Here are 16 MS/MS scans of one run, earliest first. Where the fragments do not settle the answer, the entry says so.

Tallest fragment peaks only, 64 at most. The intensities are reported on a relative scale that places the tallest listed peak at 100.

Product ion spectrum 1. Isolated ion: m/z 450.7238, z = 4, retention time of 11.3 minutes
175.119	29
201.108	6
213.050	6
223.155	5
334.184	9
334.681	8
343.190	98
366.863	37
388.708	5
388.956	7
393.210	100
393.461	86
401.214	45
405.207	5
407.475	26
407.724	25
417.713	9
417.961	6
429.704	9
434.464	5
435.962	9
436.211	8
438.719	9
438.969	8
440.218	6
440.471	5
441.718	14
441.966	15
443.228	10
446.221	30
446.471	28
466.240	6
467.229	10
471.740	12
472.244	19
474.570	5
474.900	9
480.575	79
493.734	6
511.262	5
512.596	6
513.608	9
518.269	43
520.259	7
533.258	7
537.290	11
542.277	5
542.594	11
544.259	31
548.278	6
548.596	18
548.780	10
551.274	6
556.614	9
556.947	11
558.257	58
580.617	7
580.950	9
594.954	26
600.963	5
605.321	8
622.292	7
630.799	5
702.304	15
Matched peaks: 175.119 y1, 401.214 y3, 201.108 y3++, 343.190 y5++, 471.740 y7++, 366.863 y8+++, 405.207 y9+++, 393.210 y12++++, 702.304 b6, 429.704 b7++, 493.734 b8++, 558.257 b9++, 622.292 b10++, 467.229 b11+++, 542.594 b13+++, 334.184 y5-H2O++, 334.681 y5-NH3++, 213.050 b2-H2O, 446.221 prec-H2O++++, 446.471 prec-NH3++++, 511.262 int. EQRP, 393.461 y12++++ 13C
Match: (fo)-SDLSRDRQEQRPER
Conf.: fairly confident, 85%
Competing matches: none found

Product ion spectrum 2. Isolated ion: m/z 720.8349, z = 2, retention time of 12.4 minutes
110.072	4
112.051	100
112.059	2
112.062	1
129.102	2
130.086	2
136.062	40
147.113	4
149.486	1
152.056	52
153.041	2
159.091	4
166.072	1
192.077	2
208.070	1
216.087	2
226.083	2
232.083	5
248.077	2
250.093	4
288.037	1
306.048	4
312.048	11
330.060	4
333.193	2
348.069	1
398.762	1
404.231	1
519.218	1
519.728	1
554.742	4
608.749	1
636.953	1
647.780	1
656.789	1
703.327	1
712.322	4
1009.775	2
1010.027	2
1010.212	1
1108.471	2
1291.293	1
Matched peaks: 147.113 y1, 333.193 y2, 404.231 y3, 519.218 b8++, 1108.471 b9, 554.742 b9++, 647.780 b10++, 129.102 y1-H2O, 130.086 y1-NH3, 226.083 b2-H2O, 712.322 prec-NH3++, 110.072 imm. H, 159.091 imm. W
Match: (fo)-SQHQNREEAWK
Conf.: doubtful, 30%
Competing matches: none found

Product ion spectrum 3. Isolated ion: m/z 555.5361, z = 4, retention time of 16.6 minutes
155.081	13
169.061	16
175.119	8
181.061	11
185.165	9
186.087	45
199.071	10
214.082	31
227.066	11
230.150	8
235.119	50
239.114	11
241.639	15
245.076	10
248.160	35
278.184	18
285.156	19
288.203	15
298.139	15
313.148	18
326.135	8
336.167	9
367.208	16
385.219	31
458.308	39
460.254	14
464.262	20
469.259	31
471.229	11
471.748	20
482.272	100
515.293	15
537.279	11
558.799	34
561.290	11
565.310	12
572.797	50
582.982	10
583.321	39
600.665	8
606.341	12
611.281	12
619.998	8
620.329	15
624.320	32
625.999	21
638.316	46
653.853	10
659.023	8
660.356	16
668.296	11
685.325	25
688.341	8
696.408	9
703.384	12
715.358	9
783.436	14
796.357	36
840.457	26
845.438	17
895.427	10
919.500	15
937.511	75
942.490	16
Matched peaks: 561.290 y5, 845.438 y8, 942.490 y9, 471.748 y9++, 660.356 b5, 537.279 b10++, 572.797 b11++, 638.316 b12++, 715.358 b14++
Match: YSRRPGTPASAMPGQVDEAVK picked at isotope +2
Conf.: leaning, 80%
Competing matches: none found

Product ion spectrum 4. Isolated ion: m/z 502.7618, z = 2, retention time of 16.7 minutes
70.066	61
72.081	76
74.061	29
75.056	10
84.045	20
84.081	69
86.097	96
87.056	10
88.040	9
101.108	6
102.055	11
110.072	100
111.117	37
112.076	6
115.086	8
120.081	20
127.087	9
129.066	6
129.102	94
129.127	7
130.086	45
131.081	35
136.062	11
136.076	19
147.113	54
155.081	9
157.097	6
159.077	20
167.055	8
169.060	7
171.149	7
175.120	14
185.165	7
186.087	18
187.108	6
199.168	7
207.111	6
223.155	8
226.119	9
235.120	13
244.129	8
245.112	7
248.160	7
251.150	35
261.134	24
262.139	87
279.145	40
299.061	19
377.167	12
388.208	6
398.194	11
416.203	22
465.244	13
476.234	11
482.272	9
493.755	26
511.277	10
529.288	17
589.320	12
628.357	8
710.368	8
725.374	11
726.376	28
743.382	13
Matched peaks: 147.113 y1, 262.139 y2, 377.167 y3, 476.234 y4, 589.320 y5, 726.376 y6, 279.145 b2, 416.203 b3, 529.288 b4, 628.357 b5, 743.382 b6, 129.102 y1-H2O, 130.086 y1-NH3, 244.129 y2-H2O, 245.112 y2-NH3, 261.134 b2-H2O, 398.194 b3-H2O, 511.277 b4-H2O, 725.374 b6-H2O, 251.150 a2, 388.208 a3, 493.755 prec-H2O++, 465.244 int. HLVD, 72.081 imm. V, 84.081 imm. K-NH3, 86.097 imm. L/I, 88.040 imm. D, 101.108 imm. K, 110.072 imm. H
Match: (fo)-LHHLVDDK
Conf.: leaning, 75%
Competing matches: none found

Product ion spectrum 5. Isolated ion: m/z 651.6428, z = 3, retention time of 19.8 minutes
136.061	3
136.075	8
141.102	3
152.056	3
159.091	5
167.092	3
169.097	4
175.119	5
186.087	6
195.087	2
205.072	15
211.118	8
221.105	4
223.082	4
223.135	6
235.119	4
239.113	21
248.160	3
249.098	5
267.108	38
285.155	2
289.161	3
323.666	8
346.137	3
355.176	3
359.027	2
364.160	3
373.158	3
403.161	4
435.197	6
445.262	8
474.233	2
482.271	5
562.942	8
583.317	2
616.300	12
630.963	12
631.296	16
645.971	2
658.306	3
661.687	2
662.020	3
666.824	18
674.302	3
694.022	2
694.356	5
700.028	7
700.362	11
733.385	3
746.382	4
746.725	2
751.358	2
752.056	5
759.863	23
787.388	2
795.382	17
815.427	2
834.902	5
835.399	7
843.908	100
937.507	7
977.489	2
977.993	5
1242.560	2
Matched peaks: 175.119 y1, 289.161 y3, 445.262 y4, 223.135 y4++, 616.300 y12++, 666.824 y13++, 759.863 y14++, 795.382 y15++, 843.908 y16++, 562.942 y16+++, 267.108 b2, 364.160 b3, 435.197 b4, 674.302 y6-NH3, 787.388 y7-NH3, 658.306 y13-NH3++, 834.902 y16-H2O++, 835.399 y16-NH3++, 249.098 b2-H2O, 239.113 a2, 645.971 prec-NH3+++, 141.102 int. PA-CO, 169.097 int. PA, 186.087 int. NA, 235.119 int. HP, 355.176 int. PAW, 159.091 imm. W
Match: (fo)-THPAWTGGNAQLMDRGGR
Conf.: doubtful, 35%
Competing matches: none found

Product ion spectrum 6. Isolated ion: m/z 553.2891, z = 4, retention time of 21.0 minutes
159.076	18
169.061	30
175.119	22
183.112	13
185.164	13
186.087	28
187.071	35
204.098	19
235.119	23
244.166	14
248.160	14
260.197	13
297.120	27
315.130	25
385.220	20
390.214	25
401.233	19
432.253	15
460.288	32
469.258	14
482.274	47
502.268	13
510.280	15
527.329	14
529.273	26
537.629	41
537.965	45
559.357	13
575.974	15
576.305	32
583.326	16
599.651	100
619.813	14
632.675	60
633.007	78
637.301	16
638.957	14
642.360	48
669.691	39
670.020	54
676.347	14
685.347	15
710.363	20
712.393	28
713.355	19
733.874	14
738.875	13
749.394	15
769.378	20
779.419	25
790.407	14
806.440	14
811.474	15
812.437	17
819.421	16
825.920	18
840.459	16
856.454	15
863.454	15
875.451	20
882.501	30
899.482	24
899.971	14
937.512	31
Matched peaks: 260.197 y2, 749.394 y13++, 537.629 y14+++, 863.454 y15++, 575.974 y15+++, 599.651 y16+++, 632.675 y17+++, 187.071 b2, 315.130 b3, 169.061 b2-H2O, 297.120 b3-H2O, 159.076 a2, 537.965 y14+++ 13C, 633.007 y17+++ 13C
Match: (fo)-SAQVADLGGRYGDRHPELLK
Conf.: doubtful, 35%
Competing matches: none found

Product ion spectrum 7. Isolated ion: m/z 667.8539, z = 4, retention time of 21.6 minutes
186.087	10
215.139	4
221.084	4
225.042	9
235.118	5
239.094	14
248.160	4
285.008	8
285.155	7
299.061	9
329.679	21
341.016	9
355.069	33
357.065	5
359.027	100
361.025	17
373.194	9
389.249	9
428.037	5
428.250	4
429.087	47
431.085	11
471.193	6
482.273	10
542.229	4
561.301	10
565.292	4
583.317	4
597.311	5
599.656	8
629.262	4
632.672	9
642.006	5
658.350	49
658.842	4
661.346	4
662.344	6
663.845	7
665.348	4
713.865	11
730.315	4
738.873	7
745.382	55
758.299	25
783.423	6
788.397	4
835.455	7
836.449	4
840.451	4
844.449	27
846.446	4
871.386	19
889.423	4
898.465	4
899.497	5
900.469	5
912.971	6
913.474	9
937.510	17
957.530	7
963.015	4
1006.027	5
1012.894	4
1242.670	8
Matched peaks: 389.249 y3, 561.301 y5, 658.350 y6, 329.679 y6++, 745.382 y7, 373.194 y7++, 844.449 y8, 957.530 y9, 1242.670 y12, 835.455 y16++, 899.497 y17++, 471.193 b4, 542.229 b5, 629.262 b6, 758.299 b7, 871.386 b8, 713.865 b13++, 912.971 b17++, 642.006 b18+++, 1006.027 b19++, 428.250 int. EIKG, 913.474 b17++ 13C
Match: (fo)-RNGDASEIKGELKPSTLVSPGDTIR
Conf.: tentative, 50%
Competing matches: none found

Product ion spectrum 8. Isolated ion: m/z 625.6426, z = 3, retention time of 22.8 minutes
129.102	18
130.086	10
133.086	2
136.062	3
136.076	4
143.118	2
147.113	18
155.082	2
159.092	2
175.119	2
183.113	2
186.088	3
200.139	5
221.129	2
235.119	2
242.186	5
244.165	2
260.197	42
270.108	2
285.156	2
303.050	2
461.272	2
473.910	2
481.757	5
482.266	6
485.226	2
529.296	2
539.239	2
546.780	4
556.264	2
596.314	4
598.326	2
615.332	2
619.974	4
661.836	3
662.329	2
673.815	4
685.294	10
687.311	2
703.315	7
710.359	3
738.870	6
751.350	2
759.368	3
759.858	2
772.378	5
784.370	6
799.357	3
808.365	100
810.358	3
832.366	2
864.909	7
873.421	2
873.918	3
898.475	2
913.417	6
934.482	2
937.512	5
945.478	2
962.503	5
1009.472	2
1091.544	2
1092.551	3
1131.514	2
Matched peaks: 147.113 y1, 260.197 y2, 529.296 y5, 962.503 y9, 481.757 y9++, 1091.544 y10, 485.226 b3, 556.264 b4, 685.294 b5, 784.370 b6, 913.417 b7, 673.815 b11++, 808.365 b14++, 864.909 b15++, 129.102 y1-H2O, 130.086 y1-NH3, 242.186 y2-H2O, 945.478 y9-NH3, 539.239 b4-NH3, 799.357 b14-H2O++, 619.974 prec-NH3+++, 155.082 int. PG, 270.108 int. PGD, 136.076 imm. Y, 159.092 imm. W
Match: (fo)-NWRAEVEGGYRPGDLK
Conf.: fairly confident, 85%
Competing matches: none found

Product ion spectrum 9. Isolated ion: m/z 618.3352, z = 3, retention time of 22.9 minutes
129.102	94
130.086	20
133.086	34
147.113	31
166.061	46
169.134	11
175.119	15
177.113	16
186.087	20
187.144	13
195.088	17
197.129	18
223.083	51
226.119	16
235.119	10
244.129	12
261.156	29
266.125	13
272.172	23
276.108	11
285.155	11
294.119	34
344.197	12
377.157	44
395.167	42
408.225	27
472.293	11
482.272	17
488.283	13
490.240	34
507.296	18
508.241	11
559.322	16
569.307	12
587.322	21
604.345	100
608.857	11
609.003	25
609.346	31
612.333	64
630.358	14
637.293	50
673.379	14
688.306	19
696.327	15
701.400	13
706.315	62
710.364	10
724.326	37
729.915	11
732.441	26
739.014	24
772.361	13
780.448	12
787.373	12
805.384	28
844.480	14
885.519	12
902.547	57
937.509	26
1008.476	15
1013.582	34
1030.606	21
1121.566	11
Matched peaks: 147.113 y1, 261.156 y2, 408.225 y3, 507.296 y4, 604.345 y5, 732.441 y6, 902.547 y8, 1030.606 y9, 608.857 y11++, 673.379 y12++, 729.915 y13++, 780.448 y14++, 844.480 y16++, 166.061 b1, 223.083 b2, 294.119 b3, 395.167 b4, 637.293 b6, 724.326 b7, 1008.476 b10, 1121.566 b11, 129.102 y1-H2O, 130.086 y1-NH3, 244.129 y2-NH3, 587.322 y5-NH3, 885.519 y8-NH3, 1013.582 y9-NH3, 276.108 b3-H2O, 377.157 b4-H2O, 490.240 b5-H2O, 706.315 b7-H2O, 805.384 b8-H2O, 195.088 a2, 266.125 a3, 696.327 a7, 612.333 prec-H2O+++, 169.134 int. PV-CO, 186.087 int. QG, 197.129 int. PV, 285.155 int. VQG, 344.197 int. PVF, 472.293 int. KPVF
Match: (fo)-HGATIESVQGLKPVFNK
Conf.: fairly confident, 90%
Competing matches: none found

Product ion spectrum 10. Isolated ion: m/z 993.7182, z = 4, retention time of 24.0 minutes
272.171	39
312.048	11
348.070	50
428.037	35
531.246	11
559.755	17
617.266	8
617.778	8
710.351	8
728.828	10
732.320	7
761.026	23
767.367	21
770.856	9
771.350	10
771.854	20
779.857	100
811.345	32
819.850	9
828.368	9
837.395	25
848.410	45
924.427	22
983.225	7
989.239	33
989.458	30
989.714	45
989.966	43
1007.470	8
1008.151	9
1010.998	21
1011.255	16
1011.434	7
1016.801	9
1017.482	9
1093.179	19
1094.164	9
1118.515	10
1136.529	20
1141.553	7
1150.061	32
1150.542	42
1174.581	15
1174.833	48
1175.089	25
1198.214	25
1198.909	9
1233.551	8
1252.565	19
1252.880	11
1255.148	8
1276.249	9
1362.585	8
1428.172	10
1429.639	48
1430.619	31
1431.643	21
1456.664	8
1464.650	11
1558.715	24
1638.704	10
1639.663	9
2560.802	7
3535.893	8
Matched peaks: 811.345 y7, 924.427 y8, 531.246 y9++, 1118.515 y10, 559.755 y10++, 1233.551 y11, 617.266 y11++, 1362.585 y12, 732.320 y13++, 837.395 y15++, 848.410 y23+++, 1429.639 b14, 1007.470 b19++, 1150.061 b22++, 1016.801 b29+++, 1558.715 y14-H2O, 779.857 y14-H2O++, 828.368 y15-H2O++, 1141.553 b22-NH3++, 989.458 prec-NH3++++, 989.714 prec-NH3++++ 13C, 989.966 prec-NH3++++ 13C2
Match: (fo)-LARNPGTEFAGGDDHRGYALTAPLTEDGHIDEGEYAK
Conf.: doubtful, 25%
Competing matches: none found

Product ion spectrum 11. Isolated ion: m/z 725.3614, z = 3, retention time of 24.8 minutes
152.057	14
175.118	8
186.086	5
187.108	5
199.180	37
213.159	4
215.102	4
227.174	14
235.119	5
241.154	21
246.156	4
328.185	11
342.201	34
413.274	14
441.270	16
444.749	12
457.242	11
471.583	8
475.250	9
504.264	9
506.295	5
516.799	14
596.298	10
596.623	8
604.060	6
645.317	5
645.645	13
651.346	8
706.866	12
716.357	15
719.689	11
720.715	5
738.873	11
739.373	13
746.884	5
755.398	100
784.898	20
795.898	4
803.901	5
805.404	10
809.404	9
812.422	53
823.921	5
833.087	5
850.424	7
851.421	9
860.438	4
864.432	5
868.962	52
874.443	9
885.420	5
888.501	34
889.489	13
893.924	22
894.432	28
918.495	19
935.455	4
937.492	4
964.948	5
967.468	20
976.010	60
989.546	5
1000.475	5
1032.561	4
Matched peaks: 506.295 y4, 888.501 y7, 444.749 y7++, 989.546 y8, 716.357 y12++, 784.898 y13++, 850.424 y14++, 893.924 y15++, 967.468 y16++, 241.154 b2, 475.250 b4, 1000.475 b8, 964.948 b16++, 885.420 y15-NH3++, 457.242 b4-H2O, 213.159 a2, 719.689 prec-NH3+++, 894.432 y15++ 13C
Match: (fo)-VLFSMHEQGQTPERPYVK
Conf.: leaning, 80%
Competing matches: none found

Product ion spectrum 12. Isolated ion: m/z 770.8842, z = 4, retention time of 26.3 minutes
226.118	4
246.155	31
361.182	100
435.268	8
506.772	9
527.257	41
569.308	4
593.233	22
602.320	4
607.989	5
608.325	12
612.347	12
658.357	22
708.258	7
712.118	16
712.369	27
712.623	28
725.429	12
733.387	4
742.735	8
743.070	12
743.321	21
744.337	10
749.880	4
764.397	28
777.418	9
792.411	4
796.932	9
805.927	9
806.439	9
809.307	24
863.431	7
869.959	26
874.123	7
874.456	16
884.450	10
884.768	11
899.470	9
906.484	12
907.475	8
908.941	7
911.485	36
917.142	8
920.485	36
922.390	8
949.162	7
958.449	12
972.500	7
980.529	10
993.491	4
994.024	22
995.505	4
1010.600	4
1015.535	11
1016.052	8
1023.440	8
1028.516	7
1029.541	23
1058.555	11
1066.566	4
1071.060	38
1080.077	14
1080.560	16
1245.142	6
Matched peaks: 246.155 y2, 361.182 y3, 593.233 y5, 708.258 y6, 809.307 y7, 922.390 y8, 1023.440 y9, 612.347 b6, 725.429 b7, 911.485 b9, 506.772 b10++, 658.357 b12++, 805.927 b15++, 869.959 b16++, 920.485 b17++, 994.024 b18++, 1029.541 b19++, 995.505 b10-NH3, 796.932 b15-H2O++, 1071.060 b20-H2O++
Match: SVRAPTLGETFRPPTQTFATITDPC(diox)DAR
Conf.: fairly confident, 85%
Competing matches: none found

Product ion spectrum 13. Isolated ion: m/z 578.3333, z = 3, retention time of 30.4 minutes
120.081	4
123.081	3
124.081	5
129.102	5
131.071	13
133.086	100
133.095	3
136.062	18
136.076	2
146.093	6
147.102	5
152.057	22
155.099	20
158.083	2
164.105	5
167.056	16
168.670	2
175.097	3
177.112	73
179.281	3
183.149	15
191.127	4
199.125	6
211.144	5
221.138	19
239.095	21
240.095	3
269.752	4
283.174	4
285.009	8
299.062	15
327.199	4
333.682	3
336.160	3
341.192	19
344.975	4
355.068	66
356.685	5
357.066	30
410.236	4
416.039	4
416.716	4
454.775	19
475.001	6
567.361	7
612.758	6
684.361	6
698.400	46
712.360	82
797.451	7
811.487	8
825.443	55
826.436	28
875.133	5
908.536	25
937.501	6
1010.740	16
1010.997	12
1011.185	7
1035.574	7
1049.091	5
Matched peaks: 341.192 y3, 567.361 y5, 698.400 y6, 811.487 y7, 908.536 y8, 454.775 y8++, 712.360 b6, 356.685 b6++, 825.443 b7, 1035.574 b9, 129.102 y1-H2O, 684.361 a6, 797.451 a7
Match: (fo)-LADRVEIPIMLIHGK
Conf.: doubtful, 35%
Competing matches: none found

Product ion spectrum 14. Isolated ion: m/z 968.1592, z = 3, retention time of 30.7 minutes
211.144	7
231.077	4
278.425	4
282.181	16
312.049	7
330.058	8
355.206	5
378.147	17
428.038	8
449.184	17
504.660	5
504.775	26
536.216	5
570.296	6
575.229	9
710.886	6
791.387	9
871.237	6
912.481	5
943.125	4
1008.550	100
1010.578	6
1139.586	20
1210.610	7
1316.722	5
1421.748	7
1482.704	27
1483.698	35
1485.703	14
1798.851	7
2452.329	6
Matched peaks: 355.206 y3, 1008.550 y10, 504.775 y10++, 1139.586 y11, 570.296 y11++, 1210.610 y12, 710.886 y14++, 231.077 b2, 378.147 b3, 449.184 b4, 536.216 b5, 1482.704 b15, 575.229 b6-H2O, 211.144 int. PL, 282.181 int. APL, 1483.698 b15 13C
Match: (fo)-AMFASGVVDHPLTGAPLAMPAETLAAHAK
Conf.: tentative, 40%
Competing matches: none found

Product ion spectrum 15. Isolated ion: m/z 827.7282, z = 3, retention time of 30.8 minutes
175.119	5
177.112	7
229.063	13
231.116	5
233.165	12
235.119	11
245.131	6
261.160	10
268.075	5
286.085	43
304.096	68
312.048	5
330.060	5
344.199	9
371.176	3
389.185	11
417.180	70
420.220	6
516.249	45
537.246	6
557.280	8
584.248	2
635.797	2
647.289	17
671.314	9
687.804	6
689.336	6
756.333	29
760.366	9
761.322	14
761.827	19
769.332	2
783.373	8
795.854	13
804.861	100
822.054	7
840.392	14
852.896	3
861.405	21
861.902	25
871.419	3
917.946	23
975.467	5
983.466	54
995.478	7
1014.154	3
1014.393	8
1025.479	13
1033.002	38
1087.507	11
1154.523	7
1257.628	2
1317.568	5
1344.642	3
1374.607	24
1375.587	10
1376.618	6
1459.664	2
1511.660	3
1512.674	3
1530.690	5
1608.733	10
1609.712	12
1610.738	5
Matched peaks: 175.119 y1, 420.220 y4, 557.280 y5, 783.373 y7, 840.392 y8, 1025.479 y10, 1154.523 y11, 1317.568 y12, 1374.607 y13, 687.804 y13++, 1511.660 y14, 756.333 y14++, 804.861 y15++, 861.405 y16++, 917.946 y17++, 983.466 y18++, 1033.002 y19++, 304.096 b3, 417.180 b4, 516.249 b5, 647.289 b6, 760.366 b7, 795.854 y15-H2O++, 852.896 y16-NH3++, 229.063 b2-H2O, 286.085 b3-H2O, 389.185 a4, 822.054 prec-NH3+++, 231.116 int. VM, 235.119 int. PH, 245.131 int. ML, 344.199 int. LVM, 584.248 int. PHGYE, 861.902 y16++ 13C, 1512.674 y14 13C
Match: (fo)-MSGLVMLLPHGYEGQGPEHSSAR
Conf.: fairly confident, 90%
Competing matches: none found

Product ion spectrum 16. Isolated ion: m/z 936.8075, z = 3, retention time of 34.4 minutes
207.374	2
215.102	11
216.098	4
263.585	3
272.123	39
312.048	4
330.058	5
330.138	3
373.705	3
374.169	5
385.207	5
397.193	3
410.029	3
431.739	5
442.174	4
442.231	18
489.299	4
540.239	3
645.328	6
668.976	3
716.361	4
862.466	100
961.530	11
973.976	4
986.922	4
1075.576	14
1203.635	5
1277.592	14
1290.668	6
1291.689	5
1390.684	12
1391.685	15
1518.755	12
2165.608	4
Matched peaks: 489.299 y5, 862.466 y8, 431.739 y8++, 961.530 y9, 1075.576 y10, 1203.635 y11, 1290.668 y12, 215.102 b2, 272.123 b3, 385.207 b4, 442.231 b5, 1277.592 b12, 1390.684 b13, 1518.755 b14, 973.976 b18++, 216.098 int. QS, 330.138 int. SQN, 374.169 int. PFE, 1391.685 b13 13C
Match: (fo)-SVGLGLM(ox)GFHSFLQSQNVPFESALAK
Conf.: tentative, 40%
Competing matches: none found

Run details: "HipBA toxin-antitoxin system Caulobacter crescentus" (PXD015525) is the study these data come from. This sample is of Caulobacter vibrioides NA1000 origin. Protease used: trypsin. Fragment spectra were generated by HCD and measured on Q Exactive.